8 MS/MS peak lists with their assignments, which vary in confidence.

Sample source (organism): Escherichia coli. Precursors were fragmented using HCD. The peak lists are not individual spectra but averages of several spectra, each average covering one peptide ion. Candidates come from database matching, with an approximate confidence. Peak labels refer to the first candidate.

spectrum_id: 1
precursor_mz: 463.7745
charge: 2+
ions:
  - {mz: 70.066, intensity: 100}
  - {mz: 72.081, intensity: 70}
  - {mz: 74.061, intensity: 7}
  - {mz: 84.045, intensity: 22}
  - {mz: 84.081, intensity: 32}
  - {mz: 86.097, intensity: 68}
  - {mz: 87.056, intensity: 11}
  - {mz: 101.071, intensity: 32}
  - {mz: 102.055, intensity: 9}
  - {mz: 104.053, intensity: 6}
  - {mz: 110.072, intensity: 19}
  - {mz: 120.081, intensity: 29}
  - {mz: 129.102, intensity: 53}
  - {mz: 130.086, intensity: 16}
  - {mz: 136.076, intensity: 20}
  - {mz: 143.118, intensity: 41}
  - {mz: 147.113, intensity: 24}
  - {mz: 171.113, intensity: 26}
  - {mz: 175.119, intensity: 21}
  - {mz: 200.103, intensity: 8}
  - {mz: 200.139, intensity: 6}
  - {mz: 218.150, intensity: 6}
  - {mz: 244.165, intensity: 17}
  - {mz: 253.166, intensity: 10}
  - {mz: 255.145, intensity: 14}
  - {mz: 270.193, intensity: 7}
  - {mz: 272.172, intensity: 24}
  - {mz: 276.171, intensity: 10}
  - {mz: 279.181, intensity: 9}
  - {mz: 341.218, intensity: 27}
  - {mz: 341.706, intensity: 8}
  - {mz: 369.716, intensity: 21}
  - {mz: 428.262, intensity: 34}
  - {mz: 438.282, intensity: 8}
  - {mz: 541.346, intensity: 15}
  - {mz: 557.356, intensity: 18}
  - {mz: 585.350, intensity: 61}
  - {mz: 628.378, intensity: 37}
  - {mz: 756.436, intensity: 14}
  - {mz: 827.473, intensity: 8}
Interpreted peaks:
175.119 y1 +R
272.172 y2 +P
428.262 y4 +GV
541.346 y5 +L
628.378 y6 +S
756.436 y7 +Q
827.473 y8 +A
171.113 b2 +VA
255.145 y2-NH3
369.716 y7-H2O++
143.118 a2
200.103 AQ internal
70.066 immonium P
72.081 immonium V
84.045 immonium Q-NH3
86.097 immonium L/I
101.071 immonium Q
Candidate peptides:
1. VAQSLGVPR (prob. 99%)
PTMs: none; Molecular formula: C40H71N13O12; Order not fixed by the main ion series: G6-V7

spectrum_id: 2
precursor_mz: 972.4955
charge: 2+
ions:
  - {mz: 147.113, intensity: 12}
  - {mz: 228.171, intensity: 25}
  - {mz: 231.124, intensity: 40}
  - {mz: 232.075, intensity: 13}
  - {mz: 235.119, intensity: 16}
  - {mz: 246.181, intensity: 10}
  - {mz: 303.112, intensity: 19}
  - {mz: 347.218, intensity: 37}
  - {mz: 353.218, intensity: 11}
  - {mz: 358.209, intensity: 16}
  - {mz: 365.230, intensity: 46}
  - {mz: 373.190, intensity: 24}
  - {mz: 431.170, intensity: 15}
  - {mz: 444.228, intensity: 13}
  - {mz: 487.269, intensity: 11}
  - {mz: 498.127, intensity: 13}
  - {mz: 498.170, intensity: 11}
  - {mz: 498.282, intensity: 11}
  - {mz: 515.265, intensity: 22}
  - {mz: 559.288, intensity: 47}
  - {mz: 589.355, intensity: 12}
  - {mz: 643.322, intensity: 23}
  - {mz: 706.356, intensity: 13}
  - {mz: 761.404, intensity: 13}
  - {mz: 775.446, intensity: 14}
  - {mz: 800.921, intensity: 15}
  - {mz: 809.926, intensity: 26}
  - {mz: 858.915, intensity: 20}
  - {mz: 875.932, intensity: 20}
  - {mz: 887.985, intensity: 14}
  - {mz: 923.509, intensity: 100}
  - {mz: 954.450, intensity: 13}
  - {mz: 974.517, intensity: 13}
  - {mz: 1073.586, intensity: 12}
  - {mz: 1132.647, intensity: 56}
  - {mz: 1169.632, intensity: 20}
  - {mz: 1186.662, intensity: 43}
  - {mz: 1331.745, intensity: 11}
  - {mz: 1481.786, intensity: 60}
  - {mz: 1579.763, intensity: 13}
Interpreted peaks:
147.113 y1 +K
246.181 y2 +V
589.355 y5 +EIT
761.404 y7 +GD
974.517 y9 +NV
1073.586 y10 +V
1186.662 y11 +I
1579.763 y14 +PS[Phospho]E
858.915 y15++ +H
228.171 b2 +VK
365.230 b3 +H
1169.632 y11-NH3
1481.786 y14-H3PO4
809.926 y15-H3PO4++
800.921 b15-H3PO4++
923.509 precursor-H3PO4++
235.119 HP internal
Candidate peptides:
1. VKHPS[Phospho]EIVNVGDEITVK (prob. 99%)
PTMs: phosphorylation on S5; Molecular formula: C82H139N22O30P; Order not fixed by the main ion series: V1-K2, P4-E6, N9-V10, G11-D12, E13-T15

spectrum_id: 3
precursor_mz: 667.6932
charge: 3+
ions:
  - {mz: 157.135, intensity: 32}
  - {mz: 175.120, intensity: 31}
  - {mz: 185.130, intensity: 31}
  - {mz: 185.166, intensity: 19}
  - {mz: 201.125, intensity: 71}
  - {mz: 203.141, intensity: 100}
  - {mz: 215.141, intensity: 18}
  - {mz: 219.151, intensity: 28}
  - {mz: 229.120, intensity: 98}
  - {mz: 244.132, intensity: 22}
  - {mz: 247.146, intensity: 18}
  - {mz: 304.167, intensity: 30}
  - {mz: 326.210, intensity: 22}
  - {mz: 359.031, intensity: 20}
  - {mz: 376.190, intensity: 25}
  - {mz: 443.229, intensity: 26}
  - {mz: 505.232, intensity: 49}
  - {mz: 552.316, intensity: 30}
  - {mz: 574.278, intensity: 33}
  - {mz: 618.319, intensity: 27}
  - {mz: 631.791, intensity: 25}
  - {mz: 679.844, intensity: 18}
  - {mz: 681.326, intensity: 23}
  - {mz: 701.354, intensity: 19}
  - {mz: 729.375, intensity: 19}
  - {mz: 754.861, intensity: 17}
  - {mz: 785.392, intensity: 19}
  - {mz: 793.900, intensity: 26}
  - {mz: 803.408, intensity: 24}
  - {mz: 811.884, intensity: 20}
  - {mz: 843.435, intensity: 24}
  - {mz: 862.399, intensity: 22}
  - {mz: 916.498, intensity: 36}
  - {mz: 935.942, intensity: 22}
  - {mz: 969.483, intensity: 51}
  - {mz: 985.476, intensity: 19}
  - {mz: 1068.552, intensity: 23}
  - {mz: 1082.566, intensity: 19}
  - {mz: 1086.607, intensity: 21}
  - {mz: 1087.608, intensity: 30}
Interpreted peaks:
203.141 y2 +AL
229.120 b2 +VE
376.190 b3 +F
505.232 b4 +E
618.319 b5 +I
701.354 b14++
793.900 b16++ +AN
843.435 b17++ +V
185.130 y2-H2O
785.392 b16-NH3++
201.125 a2
Candidate peptides:
1. VEFEITNGAKGPSAANVIAL (prob. 90%)
PTMs: none; Molecular formula: C89H145N23O29; Order not fixed by the main ion series: V1-E2, T6-A14, A15-N16, A19-L20

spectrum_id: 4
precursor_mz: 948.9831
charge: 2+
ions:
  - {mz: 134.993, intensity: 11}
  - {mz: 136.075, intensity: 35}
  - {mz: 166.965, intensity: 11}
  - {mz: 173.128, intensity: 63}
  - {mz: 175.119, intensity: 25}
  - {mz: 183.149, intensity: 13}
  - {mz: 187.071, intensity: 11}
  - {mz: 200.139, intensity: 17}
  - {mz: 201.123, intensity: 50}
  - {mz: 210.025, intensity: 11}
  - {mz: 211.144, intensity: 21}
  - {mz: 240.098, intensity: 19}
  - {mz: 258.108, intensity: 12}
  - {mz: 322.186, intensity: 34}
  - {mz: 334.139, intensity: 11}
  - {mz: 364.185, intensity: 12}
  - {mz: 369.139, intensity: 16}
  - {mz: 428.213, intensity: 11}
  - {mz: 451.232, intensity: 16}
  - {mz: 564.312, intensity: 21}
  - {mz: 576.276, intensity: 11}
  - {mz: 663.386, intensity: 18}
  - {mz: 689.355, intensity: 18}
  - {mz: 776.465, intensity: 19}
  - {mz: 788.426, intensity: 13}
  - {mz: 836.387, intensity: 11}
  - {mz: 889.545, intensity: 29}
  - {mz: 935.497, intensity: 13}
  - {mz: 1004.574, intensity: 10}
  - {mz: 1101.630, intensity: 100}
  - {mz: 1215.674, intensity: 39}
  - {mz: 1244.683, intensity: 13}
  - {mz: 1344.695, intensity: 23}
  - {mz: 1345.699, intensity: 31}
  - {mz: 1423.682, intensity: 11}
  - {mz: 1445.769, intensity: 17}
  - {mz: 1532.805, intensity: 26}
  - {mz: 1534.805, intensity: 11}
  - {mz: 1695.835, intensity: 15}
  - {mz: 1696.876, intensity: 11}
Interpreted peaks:
175.119 y1 +R
322.186 y2 +F
564.312 y4 +LE
663.386 y5 +V
776.465 y6 +L
889.545 y7 +L
1004.574 y8 +D
1101.630 y9 +P
1345.699 y11 +EN[Deamidated]
201.123 b2 +TV
364.185 b3 +Y
173.128 a2
136.075 immonium Y
Candidate peptides:
1. TVYSTEN[Deamidated]PDLLVLEFR (prob. 99%)
PTMs: deamidation on N7; Molecular formula: C86H133N19O29; Order not fixed by the main ion series: T1-V2, S4-T5, E6-N7, L13-E14

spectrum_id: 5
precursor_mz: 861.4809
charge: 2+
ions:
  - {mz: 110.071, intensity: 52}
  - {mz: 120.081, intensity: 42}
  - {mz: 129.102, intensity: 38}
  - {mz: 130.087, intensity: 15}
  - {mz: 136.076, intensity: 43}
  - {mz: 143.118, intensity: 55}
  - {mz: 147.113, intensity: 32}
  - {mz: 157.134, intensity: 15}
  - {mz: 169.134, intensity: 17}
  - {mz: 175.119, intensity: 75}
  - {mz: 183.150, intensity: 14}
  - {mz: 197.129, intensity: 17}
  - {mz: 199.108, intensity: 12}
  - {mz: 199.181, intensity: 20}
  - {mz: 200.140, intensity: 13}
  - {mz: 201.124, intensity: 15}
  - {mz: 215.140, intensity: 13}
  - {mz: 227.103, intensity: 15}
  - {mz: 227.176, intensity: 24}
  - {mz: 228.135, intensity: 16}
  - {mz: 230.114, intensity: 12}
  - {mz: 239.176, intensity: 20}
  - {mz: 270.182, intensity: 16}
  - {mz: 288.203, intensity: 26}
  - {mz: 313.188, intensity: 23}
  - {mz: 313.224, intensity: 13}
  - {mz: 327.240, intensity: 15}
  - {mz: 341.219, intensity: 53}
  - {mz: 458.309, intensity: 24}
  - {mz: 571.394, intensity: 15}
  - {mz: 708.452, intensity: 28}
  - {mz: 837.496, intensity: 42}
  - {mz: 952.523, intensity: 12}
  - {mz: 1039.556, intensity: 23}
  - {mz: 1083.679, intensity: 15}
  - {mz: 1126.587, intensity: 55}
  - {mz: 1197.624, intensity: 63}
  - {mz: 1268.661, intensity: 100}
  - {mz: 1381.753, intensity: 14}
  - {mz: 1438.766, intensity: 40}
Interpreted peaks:
175.119 y1 +R
288.203 y2 +L
458.309 y4 +GL
571.394 y5 +L
708.452 y6 +H
837.496 y7 +E
952.523 y8 +D
1039.556 y9 +S
1126.587 y10 +S
1197.624 y11 +A
1268.661 y12 +A
1381.753 y13 +I
1438.766 y14 +G
341.219 b4
143.118 a2
313.224 a4
199.181 LL-CO internal
227.176 LL internal
230.114 AAS internal
313.188 GIAA internal
110.071 immonium H
Candidate peptides:
1. VAIGIAASSDEHLGLLR (prob. 99%)
PTMs: none; Molecular formula: C75H128N22O24; Order not fixed by the main ion series: V1-I3, G14-L15

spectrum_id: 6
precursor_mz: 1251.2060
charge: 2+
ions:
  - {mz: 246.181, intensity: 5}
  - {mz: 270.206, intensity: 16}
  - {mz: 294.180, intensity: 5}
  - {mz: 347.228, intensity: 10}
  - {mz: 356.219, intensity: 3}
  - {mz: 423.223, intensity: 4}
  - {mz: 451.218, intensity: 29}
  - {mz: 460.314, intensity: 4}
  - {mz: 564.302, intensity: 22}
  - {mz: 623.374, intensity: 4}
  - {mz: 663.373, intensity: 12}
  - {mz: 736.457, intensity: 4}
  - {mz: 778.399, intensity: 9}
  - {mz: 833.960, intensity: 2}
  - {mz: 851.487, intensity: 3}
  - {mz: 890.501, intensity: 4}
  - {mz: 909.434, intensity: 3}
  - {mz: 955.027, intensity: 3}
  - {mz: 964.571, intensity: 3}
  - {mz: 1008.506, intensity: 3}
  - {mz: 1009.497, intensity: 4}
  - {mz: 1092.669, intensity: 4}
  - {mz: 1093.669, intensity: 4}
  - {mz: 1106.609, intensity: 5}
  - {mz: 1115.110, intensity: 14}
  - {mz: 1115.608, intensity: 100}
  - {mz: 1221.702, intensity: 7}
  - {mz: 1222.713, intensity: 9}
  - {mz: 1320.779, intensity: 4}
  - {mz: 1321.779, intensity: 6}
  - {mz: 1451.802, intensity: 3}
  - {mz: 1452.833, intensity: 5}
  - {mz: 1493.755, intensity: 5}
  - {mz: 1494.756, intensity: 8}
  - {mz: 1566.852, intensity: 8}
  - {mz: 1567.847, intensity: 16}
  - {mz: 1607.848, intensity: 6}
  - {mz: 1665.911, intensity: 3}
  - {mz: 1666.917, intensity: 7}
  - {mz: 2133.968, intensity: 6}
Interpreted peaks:
246.181 y2 +VK
347.228 y3 +T
460.314 y4 +I
623.374 y5 +Y
736.457 y6 +L
851.487 y7 +D
964.571 y8 +L
1092.669 y9 +K
1221.702 y10 +E
1320.779 y11 +V
1451.802 y12 +M
1566.852 y13 +D
1665.911 y14 +V
1115.110 y19-NH3++
356.219 LEL internal
1093.669 y9 isotope
1222.713 y10 isotope
1321.779 y11 isotope
Candidate peptides:
1. VRQPLELVDMVEKLDLYITVK (prob. 99%)
PTMs: none; Molecular formula: C114H193N27O33S; Order not fixed by the main ion series: V1-L7, V20-K21

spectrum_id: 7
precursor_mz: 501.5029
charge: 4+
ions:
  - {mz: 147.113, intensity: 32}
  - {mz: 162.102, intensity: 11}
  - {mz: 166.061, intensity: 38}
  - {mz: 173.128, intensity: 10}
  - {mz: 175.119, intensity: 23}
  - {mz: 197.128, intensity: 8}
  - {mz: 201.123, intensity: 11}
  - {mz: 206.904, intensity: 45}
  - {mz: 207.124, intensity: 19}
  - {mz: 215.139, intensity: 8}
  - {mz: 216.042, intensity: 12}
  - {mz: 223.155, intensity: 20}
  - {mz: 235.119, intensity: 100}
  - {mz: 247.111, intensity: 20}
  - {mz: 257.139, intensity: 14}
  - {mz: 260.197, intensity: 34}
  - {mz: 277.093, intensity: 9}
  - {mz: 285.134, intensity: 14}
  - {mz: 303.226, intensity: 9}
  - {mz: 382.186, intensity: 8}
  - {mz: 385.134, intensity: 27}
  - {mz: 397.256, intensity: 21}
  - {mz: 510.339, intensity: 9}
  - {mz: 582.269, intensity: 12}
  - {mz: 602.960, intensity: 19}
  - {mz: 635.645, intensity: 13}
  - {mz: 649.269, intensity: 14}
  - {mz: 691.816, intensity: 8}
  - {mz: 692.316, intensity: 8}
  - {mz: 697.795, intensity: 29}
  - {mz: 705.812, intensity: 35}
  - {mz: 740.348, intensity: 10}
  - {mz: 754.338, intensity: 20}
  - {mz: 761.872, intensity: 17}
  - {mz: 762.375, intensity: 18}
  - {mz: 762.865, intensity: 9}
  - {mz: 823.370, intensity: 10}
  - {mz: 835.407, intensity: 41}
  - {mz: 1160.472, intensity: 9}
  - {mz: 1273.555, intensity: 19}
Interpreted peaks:
147.113 y1 +K
260.197 y2 +I
397.256 y3 +H
510.339 y4 +I
761.872 y12++
835.407 y13++ +F
602.960 y14+++ +H
197.128 b2 +VP
382.186 PHF internal
216.042 immonium Y(ph)
762.375 y12++ isotope
762.865 y12++ 2nd isotope
Candidate peptides:
1. VPHFGY[Phospho]ADRIQEIHIK (prob. 90%)
PTMs: phosphorylation on Y6; Molecular formula: C89H136N25O26P; Order not fixed by the main ion series: V1-P2, G5-E12

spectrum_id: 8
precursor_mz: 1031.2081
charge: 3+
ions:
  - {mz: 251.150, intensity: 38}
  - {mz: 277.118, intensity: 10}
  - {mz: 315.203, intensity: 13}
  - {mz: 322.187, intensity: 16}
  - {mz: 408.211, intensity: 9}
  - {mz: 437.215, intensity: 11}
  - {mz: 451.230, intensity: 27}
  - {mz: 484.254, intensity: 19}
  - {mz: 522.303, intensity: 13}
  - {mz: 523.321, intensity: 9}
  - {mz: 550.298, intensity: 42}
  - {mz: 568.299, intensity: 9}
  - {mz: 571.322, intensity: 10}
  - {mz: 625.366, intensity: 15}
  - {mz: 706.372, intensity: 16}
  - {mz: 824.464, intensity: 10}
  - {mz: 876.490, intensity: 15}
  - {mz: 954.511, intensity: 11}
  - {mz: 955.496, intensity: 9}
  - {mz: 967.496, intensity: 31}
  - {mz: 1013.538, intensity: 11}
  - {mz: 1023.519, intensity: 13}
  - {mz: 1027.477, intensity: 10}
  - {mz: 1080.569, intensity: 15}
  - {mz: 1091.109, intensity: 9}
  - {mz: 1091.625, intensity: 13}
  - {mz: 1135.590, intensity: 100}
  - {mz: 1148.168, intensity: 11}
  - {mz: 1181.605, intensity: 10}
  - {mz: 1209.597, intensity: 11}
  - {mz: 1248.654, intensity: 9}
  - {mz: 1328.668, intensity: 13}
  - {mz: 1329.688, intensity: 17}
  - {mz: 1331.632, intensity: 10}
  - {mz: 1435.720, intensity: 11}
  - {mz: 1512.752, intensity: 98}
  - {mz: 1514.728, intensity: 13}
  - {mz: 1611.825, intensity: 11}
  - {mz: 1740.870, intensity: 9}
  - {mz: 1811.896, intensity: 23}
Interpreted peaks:
967.496 y8
484.254 y8++
1135.590 y10 +PA
568.299 y10++
1248.654 y11 +L
523.321 b6
571.322 PAALAF internal
Candidate peptides:
1. VAPAALAFVSEKGETSVGELPAPGSLYFQR (prob. 60%)